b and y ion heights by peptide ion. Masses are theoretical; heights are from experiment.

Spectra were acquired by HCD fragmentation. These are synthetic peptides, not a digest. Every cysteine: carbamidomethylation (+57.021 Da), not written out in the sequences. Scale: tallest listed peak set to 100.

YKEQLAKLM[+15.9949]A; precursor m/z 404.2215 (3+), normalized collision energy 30
211.11 2 b3++
237.09 37 y2
275.14 24 b4++
292.17 39 b2
331.68 3 b5++
350.17 39 y3
421.21 26 b3
460.25 17 y8++
478.27 56 y4
487.79 7 b8++
524.30 39 y9++
549.31 100 y5
662.39 18 y6
733.39 4 b6
790.45 4 y7
861.48 3 b7
919.49 3 y8

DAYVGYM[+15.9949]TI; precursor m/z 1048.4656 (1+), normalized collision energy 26
350.13 100 b3
380.18 83 y3
449.20 31 b4
506.22 71 b5
543.25 44 y4
600.27 46 y5
669.29 79 b6
699.34 91 y6
816.32 50 b7
862.40 44 y7
917.37 41 b8

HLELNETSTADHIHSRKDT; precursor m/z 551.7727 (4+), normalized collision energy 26
251.15 9 b2
304.16 4 b5++
363.19 4 y3
368.68 11 b6++
380.19 11 b3
419.21 9 b7++
427.55 4 y11+++
456.56 11 y12+++
490.24 11 y13+++
493.28 21 b4
497.26 6 y8++
513.25 1 b9++
533.26 2 y14+++
554.78 8 y9++
590.30 23 y10++
606.32 1 y5
607.32 29 b5
640.82 46 y11++
657.33 6 b17+++
684.34 100 y12++
734.86 37 y13++
736.36 34 b6
743.38 2 y6
799.38 9 y14++
799.88 5 b14++
837.41 3 b7